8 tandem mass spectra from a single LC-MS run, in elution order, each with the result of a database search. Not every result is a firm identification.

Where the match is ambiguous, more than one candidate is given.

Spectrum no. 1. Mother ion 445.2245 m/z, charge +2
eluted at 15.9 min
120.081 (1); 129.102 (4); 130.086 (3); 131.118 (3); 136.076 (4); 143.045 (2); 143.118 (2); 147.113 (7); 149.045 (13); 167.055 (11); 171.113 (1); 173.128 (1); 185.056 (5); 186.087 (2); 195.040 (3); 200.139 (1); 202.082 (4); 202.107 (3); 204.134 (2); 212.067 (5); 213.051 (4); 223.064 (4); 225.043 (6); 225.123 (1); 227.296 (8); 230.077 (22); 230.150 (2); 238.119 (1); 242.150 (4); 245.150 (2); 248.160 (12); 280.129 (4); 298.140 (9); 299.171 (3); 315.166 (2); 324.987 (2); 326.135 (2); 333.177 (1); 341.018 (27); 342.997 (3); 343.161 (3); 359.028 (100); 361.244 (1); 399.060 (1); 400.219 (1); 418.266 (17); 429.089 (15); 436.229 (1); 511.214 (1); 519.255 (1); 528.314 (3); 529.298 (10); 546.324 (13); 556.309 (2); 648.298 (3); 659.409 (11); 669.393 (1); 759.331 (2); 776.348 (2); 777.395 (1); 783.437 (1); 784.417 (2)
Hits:
1. LQEWEGK (very likely, 90%)
Calculated mass: 888.4341 Da
Cleavages seen: 5 of 6
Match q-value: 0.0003
Observed mass: 888.434 Da
Order not shown by the fragments: L1-Q2
Peak identities:
* 147.113 = y1 +K
* 204.134 = y2 +G
* 333.177 = y3 +E
* 519.255 = y4 +W
* 648.298 = y5 +E
* 242.150 = b2 +LQ
* 129.102 = y1-H2O
* 130.086 = y1-NH3
* 315.166 = y3-H2O
* 759.331 = y6-NH3
* 225.123 = b2-NH3

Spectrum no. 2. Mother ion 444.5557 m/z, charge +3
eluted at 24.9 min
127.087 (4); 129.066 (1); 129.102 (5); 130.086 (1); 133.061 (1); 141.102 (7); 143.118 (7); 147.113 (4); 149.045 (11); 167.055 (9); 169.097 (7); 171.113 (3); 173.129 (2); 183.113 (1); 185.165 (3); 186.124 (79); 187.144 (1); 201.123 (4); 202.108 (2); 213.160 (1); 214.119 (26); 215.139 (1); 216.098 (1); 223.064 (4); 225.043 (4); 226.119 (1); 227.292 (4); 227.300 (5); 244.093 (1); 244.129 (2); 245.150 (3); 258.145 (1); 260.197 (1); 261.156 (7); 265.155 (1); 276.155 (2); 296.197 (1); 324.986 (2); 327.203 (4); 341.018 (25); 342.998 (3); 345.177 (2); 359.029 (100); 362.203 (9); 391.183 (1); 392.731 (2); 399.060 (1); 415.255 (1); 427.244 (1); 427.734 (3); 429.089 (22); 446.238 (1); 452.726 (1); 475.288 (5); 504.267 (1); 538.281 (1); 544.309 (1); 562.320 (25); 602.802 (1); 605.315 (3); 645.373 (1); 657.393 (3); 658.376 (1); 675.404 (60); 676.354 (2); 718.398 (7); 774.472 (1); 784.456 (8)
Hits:
1. GHSSTTAQSSQLK (long shot, 25%)
2. AVQGAELSEAGNGK via the M+1 peak (long shot, 5%)
More than one sequence is compatible with the scan.
Observed mass: 1330.645 Da
Peak identities for the first candidate:
* 147.113 = y1 +K
* 260.197 = y2 +L
* 475.288 = y4 +SQ
* 562.320 = y5 +S
* 129.102 = y1-H2O
* 130.086 = y1-NH3
* 544.309 = y5-H2O

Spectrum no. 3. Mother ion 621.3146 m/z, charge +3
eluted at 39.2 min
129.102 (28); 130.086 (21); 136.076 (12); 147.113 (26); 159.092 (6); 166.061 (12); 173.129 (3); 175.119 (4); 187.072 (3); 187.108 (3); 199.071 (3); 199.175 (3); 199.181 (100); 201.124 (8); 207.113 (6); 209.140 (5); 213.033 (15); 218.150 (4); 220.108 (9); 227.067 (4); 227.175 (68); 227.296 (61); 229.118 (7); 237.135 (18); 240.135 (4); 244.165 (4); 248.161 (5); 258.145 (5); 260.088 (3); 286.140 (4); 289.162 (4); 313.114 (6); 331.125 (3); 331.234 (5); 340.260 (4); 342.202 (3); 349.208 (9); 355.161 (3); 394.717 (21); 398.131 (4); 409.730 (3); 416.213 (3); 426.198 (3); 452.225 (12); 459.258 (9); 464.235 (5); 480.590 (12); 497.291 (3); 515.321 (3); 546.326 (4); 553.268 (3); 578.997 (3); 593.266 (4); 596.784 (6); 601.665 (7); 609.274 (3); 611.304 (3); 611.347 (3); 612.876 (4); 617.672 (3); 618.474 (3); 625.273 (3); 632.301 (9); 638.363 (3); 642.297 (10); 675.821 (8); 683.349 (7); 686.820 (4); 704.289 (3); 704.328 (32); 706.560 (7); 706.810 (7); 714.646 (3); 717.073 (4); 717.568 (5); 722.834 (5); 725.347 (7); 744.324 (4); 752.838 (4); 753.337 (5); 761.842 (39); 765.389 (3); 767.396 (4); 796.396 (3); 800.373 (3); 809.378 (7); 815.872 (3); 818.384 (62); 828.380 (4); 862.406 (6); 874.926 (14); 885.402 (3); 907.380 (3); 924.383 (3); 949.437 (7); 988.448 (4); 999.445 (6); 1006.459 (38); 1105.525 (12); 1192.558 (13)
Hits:
1. ILLDGSASVGSHNFDTTK (near certain, 99%)
Calculated mass: 1860.9218 Da
Cleavages seen: 17 of 17
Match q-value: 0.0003
Observed mass: 1860.922 Da
Order not shown by the fragments: none
Peak identities:
* 147.113 = y1 +K
* 248.161 = y2 +T
* 349.208 = y3 +T
* 464.235 = y4 +D
* 611.304 = y5 +F
* 725.347 = y6 +N
* 862.406 = y7 +H
* 949.437 = y8 +S
* 1006.459 = y9 +G
* 1105.525 = y10 +V
* 553.268 = y10²⁺
* 1192.558 = y11 +S
* 596.784 = y11²⁺
* 632.301 = y12²⁺ +A
* 675.821 = y13²⁺ +S
* 704.328 = y14²⁺ +G
* 761.842 = y15²⁺ +D
* 818.384 = y16²⁺ +L
* 874.926 = y17²⁺ +L
* 227.175 = b2 +IL
* 340.260 = b3 +L
* 129.102 = y1-H2O
* 130.086 = y1-NH3
* 988.448 = y9-H2O
* 752.838 = y15-H2O²⁺
* 809.378 = y16-H2O²⁺
* 199.181 = a2
* 187.108 = int SV
* 201.124 = int LD-CO
* 229.118 = int LD
* 240.135 = int ASV-H2O
* 258.145 = int ASV
* 260.088 = int DGS
* 286.140 = int LDG
* 331.125 = int DGSA
* 342.202 = int LLD
* 753.337 = y15-H2O²⁺ iso1

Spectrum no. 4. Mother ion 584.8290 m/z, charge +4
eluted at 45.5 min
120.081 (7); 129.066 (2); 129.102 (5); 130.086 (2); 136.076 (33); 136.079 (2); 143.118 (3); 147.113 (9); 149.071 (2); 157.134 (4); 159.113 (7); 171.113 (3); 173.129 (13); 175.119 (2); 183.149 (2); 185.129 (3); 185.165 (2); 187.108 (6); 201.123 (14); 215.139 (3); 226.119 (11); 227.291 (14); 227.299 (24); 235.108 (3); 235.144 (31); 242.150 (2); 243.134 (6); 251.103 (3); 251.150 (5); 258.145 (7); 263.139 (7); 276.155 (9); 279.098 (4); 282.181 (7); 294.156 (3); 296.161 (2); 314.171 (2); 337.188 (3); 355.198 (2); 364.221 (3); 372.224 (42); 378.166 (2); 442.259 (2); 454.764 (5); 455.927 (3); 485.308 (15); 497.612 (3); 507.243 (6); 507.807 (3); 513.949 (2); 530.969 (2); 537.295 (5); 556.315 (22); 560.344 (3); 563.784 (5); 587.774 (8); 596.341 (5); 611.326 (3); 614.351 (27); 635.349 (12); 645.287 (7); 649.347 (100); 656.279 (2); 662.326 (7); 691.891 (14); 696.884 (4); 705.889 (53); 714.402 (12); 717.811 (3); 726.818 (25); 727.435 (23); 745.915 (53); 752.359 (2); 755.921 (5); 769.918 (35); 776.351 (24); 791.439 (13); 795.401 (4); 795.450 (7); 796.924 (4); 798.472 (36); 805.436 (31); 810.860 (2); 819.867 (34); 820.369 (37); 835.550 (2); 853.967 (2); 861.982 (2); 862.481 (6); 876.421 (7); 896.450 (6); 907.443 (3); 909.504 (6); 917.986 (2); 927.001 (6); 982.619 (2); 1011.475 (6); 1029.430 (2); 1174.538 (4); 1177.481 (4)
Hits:
1. IREVTQRLN[Deamidated]GEIQALELPQK (likely, 70%)
2. IREVTQ[Deamidated]RLNGEIQALELPQK (long shot, 15%)
The peaks do not settle the modification site.
Observed mass: 2335.287 Da
Peak identities for the first candidate:
* 147.113 = y1 +K
* 372.224 = y3 +PQ
* 485.308 = y4 +L
* 614.351 = y5 +E
* 727.435 = y6 +L
* 364.221 = y6²⁺
* 798.472 = y7 +A
* 442.259 = b7²⁺
* 556.315 = b9²⁺ +LN[Deamidated]
* 649.347 = b11²⁺ +GE
* 705.889 = b12²⁺ +I
* 769.918 = b13²⁺ +Q
* 805.436 = b14²⁺ +A
* 537.295 = b14³⁺
* 861.982 = b15²⁺ +L
* 129.102 = y1-H2O
* 130.086 = y1-NH3
* 258.145 = y2-NH3
* 355.198 = y3-NH3
* 596.341 = y5-H2O
* 909.504 = y8-NH3
* 454.764 = y8-H2O²⁺
* 696.884 = b12-H2O²⁺
* 796.924 = b14-NH3²⁺
* 917.986 = b16-NH3²⁺
* 157.134 = int AL-CO
* 173.129 = int VT-CO
* 185.129 = int AL
* 201.123 = int VT
* 215.139 = int EI-CO
* 226.119 = int PQ
* 242.150 = int IQ
* 243.134 = int EI
* 296.161 = int ALE-H2O
* 314.171 = int ALE

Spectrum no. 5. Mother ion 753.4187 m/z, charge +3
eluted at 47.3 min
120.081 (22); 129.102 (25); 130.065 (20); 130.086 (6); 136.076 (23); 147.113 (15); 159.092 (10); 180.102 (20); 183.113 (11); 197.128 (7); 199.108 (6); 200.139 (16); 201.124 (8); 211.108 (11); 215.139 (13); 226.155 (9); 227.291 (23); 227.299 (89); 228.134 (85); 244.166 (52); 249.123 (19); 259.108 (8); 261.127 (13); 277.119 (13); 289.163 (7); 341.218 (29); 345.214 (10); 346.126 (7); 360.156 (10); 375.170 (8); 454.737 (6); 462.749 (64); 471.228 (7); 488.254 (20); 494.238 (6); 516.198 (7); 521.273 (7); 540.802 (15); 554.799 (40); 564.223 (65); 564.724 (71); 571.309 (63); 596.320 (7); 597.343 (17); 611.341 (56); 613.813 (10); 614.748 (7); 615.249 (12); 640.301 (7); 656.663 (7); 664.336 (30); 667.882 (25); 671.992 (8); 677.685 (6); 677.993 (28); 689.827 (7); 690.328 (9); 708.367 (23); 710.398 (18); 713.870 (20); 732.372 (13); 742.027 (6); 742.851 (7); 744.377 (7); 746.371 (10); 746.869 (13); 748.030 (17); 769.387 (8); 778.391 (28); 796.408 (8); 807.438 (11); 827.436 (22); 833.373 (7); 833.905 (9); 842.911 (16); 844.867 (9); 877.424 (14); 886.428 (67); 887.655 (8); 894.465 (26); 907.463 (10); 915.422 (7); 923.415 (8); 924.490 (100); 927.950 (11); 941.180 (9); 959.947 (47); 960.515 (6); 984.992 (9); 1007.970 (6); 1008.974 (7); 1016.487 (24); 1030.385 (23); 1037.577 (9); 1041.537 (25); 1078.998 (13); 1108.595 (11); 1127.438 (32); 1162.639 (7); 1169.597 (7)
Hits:
1. GVALHRPDVYLLPPAREQLN (very likely, 85%)
Calculated mass: 2257.2331 Da
Cleavages seen: 6 of 19
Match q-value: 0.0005
Observed mass: 2257.234 Da
Order not shown by the fragments: G1-A3, H5-Y10, P14-N20
Peak identities:
* 827.436 = y7
* 924.490 = y8 +P
* 462.749 = y8²⁺
* 1037.577 = y9 +L
* 228.134 = b3 +GVA
* 341.218 = b4 +L
* 1108.595 = b10
* 554.799 = b10²⁺
* 611.341 = b11²⁺ +L
* 667.882 = b12²⁺ +L
* 907.463 = y8-NH3
* 129.102 = a2
* 200.139 = a3
* 136.076 = imm Y

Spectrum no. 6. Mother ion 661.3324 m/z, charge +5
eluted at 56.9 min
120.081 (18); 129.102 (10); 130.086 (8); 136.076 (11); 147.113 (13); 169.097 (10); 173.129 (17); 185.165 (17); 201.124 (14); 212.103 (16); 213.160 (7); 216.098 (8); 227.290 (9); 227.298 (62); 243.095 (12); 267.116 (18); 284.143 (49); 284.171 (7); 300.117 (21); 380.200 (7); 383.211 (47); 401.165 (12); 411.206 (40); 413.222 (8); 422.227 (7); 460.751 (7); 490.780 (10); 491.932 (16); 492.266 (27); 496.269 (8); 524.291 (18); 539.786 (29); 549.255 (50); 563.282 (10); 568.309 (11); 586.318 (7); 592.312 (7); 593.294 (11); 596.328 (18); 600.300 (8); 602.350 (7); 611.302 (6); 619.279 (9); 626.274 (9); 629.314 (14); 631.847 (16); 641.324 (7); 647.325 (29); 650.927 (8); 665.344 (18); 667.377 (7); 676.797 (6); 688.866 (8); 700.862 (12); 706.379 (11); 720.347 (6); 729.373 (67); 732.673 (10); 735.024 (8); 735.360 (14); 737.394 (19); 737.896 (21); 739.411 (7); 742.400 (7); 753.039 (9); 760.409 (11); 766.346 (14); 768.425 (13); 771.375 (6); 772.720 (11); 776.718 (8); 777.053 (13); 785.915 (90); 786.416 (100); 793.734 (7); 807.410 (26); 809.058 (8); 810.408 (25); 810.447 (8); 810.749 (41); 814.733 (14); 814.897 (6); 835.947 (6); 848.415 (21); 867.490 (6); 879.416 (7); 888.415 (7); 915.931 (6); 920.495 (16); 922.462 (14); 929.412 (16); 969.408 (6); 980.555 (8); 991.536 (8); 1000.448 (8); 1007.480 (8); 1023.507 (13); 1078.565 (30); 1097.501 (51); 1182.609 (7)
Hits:
1. K[Hex]VADALTNAVAHVDDM[Oxidation]PNALSALSDLHAHK (very likely, 85%)
Calculated mass: 3301.6249 Da
Cleavages seen: 16 of 29
Observed mass: 3301.626 Da
Order not shown by the fragments: K1-A5, V10-M16, S24-L26, H27-A28
Peak identities:
* 147.113 = y1 +K
* 284.171 = y2 +H
* 492.266 = y4 +HA
* 807.410 = y7 +SDL
* 920.495 = y8 +L
* 460.751 = y8²⁺
* 991.536 = y9 +A
* 496.269 = y9²⁺
* 1078.565 = y10 +S
* 539.786 = y10²⁺
* 596.328 = y11²⁺ +L
* 631.847 = y12²⁺ +A
* 688.866 = y13²⁺ +N
* 737.394 = y14²⁺ +P
* 491.932 = y14³⁺
* 753.039 = y21³⁺
* 776.718 = y22³⁺ +A
* 814.733 = y23³⁺ +N
* 848.415 = y24³⁺ +T
* 647.325 = b5
* 760.409 = b6 +L
* 771.375 = b21³⁺
* 129.102 = y1-H2O
* 130.086 = y1-NH3
* 629.314 = b5-H2O
* 742.400 = b6-H2O
* 422.227 = b7-H2O²⁺
* 737.896 = y14²⁺ iso1
* 777.053 = y22³⁺ iso1

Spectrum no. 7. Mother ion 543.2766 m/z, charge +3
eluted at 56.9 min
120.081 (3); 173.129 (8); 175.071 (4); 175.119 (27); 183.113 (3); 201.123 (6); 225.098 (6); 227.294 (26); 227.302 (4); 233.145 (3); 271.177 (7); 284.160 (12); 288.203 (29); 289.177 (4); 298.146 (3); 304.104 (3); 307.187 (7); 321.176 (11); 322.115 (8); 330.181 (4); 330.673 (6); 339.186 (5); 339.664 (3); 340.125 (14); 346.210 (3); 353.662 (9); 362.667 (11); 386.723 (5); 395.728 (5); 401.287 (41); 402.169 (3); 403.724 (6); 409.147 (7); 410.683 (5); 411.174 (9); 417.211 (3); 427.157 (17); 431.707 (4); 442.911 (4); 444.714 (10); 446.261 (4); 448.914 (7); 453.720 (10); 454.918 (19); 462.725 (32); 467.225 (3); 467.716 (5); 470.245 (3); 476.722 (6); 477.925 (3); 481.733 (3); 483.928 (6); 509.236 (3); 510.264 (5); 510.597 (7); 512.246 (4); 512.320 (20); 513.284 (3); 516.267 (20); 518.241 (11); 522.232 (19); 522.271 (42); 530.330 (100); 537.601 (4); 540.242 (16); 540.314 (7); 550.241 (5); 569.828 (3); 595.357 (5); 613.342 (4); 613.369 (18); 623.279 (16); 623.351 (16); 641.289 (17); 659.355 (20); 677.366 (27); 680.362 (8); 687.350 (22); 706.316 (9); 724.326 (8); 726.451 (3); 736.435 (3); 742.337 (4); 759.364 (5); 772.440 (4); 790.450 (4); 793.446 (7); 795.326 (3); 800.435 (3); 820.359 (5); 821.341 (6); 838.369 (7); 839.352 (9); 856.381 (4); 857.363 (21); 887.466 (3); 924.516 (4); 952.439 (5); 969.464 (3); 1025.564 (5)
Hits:
1. DSHSLTT[Dehydrated]NIM[Oxidation]EILR (likely, 80%)
2. DSHSLT[Dehydrated]TNIM[Oxidation]EILR (long shot, 5%)
The peaks do not settle the modification site.
Observed mass: 1626.808 Da
Peak identities for the first candidate:
* 175.119 = y1 +R
* 288.203 = y2 +L
* 401.287 = y3 +I
* 530.330 = y4 +E
* 677.366 = y5 +M[Oxidation]
* 339.186 = y5²⁺
* 790.450 = y6 +I
* 395.728 = y6²⁺
* 340.125 = b3 +DSH
* 427.157 = b4 +S
* 540.242 = b5 +L
* 641.289 = b6 +T
* 724.326 = b7 +T[Dehydrated]
* 362.667 = b7²⁺
* 838.369 = b8 +N
* 271.177 = y2-NH3
* 512.320 = y4-H2O
* 613.369 = y5-CH4SO
* 659.355 = y5-H2O
* 307.187 = y5-CH4SO²⁺
* 330.181 = y5-H2O²⁺
* 330.673 = y5-NH3²⁺
* 726.451 = y6-CH4SO
* 772.440 = y6-H2O
* 386.723 = y6-H2O²⁺
* 887.466 = y7-NH3
* 322.115 = b3-H2O
* 409.147 = b4-H2O
* 522.232 = b5-H2O
* 623.279 = b6-H2O
* 706.316 = b7-H2O
* 353.662 = b7-H2O²⁺
* 820.359 = b8-H2O
* 821.341 = b8-NH3
* 410.683 = b8-H2O²⁺
* 411.174 = b8-NH3²⁺
* 467.225 = b9-H2O²⁺
* 467.716 = b9-NH3²⁺
* 175.071 = a2
* 512.246 = a5
* 537.601 = prec-NH3³⁺
* 173.129 = int SL-CO
* 183.113 = int SL-H2O
* 201.123 = int SL
* 225.098 = int SH

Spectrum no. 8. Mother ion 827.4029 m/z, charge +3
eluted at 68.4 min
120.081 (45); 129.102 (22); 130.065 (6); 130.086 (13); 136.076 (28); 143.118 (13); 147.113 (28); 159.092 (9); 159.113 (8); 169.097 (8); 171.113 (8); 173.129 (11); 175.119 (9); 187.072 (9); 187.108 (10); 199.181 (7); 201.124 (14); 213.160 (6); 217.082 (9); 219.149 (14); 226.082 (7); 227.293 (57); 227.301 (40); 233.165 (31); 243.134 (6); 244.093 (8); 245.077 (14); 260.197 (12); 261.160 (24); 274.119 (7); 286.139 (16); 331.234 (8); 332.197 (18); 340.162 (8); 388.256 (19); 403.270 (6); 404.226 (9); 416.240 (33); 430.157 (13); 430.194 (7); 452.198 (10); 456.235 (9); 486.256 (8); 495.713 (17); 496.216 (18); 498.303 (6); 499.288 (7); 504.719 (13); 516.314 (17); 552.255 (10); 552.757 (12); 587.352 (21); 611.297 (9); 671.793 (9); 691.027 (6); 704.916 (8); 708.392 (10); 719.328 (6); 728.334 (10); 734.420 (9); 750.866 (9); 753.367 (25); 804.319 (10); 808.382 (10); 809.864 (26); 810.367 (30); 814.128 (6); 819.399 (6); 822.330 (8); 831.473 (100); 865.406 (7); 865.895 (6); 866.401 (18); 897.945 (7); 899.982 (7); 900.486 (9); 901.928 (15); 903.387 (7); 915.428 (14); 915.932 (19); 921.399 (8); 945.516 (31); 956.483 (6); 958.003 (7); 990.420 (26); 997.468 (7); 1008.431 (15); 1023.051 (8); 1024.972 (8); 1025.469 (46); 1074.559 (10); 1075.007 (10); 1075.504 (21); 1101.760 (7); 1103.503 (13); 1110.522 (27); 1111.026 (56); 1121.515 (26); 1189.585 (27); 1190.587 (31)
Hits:
1. VSN[Deamidated]GAGTM[Oxidation]SVSLVADENPFAQGALK (very likely, 90%)
Calculated mass: 2479.1901 Da
Cleavages seen: 17 of 24
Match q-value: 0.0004
Observed mass: 2479.187 Da
Order not shown by the fragments: V1-S2, N3-A5, G6-S9, V13-A14
Peak identities:
* 147.113 = y1 +K
* 260.197 = y2 +L
* 331.234 = y3 +A
* 388.256 = y4 +G
* 516.314 = y5 +Q
* 587.352 = y6 +A
* 734.420 = y7 +F
* 831.473 = y8 +P
* 416.240 = y8²⁺
* 945.516 = y9 +N
* 1074.559 = y10 +E
* 1189.585 = y11 +D
* 187.108 = b2 +VS
* 430.194 = b5 +N[Deamidated]GA
* 822.330 = b9
* 921.399 = b10 +V
* 1008.431 = b11 +S
* 1121.515 = b12 +L
* 129.102 = y1-H2O
* 130.086 = y1-NH3
* 499.288 = y5-NH3
* 169.097 = b2-H2O
* 804.319 = b9-H2O
* 903.387 = b10-H2O
* 990.420 = b11-H2O
* 1103.503 = b12-H2O
* 159.113 = a2
* 244.093 = int N[Deamidated]GA
* 286.139 = int VAD
* 430.157 = int ADEN
* 120.081 = imm F
* 1190.587 = y11 iso1

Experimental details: Species sampled: Homo sapiens. Proteins were digested with trypsin. Which instrument and fragmentation? Orbitrap Exploris 480 and HCD.